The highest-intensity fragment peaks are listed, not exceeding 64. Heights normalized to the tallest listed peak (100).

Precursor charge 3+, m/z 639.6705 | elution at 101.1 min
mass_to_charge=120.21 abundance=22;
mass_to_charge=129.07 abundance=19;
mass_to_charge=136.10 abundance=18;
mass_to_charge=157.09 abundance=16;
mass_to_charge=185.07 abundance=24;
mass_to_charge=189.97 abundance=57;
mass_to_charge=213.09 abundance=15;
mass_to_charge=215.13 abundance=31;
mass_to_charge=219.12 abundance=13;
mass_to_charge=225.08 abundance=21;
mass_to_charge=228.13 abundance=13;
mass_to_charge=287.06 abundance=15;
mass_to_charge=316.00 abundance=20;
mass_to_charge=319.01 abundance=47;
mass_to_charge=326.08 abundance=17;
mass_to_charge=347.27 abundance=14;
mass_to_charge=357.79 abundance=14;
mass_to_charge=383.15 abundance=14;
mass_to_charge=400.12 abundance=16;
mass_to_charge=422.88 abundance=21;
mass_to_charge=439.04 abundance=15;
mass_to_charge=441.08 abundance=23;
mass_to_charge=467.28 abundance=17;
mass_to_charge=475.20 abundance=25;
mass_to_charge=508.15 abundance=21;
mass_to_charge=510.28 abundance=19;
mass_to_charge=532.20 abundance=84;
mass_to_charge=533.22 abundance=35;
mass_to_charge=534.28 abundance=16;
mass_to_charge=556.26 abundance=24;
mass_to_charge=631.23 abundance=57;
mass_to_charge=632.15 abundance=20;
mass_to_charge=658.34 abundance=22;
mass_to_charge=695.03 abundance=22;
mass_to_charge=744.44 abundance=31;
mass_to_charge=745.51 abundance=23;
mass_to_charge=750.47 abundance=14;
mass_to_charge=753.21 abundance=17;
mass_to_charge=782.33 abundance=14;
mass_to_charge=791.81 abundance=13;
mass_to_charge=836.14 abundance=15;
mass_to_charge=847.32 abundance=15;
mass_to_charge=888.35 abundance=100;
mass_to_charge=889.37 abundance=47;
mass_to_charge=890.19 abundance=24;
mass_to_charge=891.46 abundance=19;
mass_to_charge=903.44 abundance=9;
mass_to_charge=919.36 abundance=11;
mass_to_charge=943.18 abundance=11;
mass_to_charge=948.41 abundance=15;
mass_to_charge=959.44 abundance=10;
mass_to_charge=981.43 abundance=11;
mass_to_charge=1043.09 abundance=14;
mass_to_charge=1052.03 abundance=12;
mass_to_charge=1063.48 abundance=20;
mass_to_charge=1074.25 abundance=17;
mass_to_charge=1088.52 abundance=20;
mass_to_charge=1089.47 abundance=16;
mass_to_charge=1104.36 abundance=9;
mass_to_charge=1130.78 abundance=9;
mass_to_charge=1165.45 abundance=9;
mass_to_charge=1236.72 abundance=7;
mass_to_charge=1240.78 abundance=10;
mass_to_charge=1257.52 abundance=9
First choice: ELSAQPDIDGFLVGGASLK (0.99)
Monoisotopic mass: 1915.9891 Da
Explained intensity: 33%
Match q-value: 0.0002
From protein: Triosephosphate isomerase (tpi1.L, A0A1L8FIG2)
Species: Xenopus laevis
Precursor neutral mass: 1915.990 Da
Fragment ions: y3 347.27 | y5 475.20 | y6 532.20 | y7 631.23 | y8 744.44 | y9 891.46 | y10 948.41 | y11 1063.48 | y14^2+ 695.03 | b15^2+ 750.47 | y1-H2O 129.07 | y4-H2O 400.12 | b2-H2O 225.08 | b4-H2O 383.15 | a2 215.13 | y6 13C 533.22 | y7 13C 632.15

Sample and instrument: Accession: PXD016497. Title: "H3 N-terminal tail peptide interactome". Sample organism: Xenopus laevis. Conditions of this sample: material: egg extract; extract: biotinylated H3.3 N-terminal tail peptide pull-down, streptavidin beads. Cleavage enzyme: trypsin. The peptide ions were fragmented by HCD; the mass spectrometer was Orbitrap Fusion. Fragment m/z values are accurate only to about 0.5.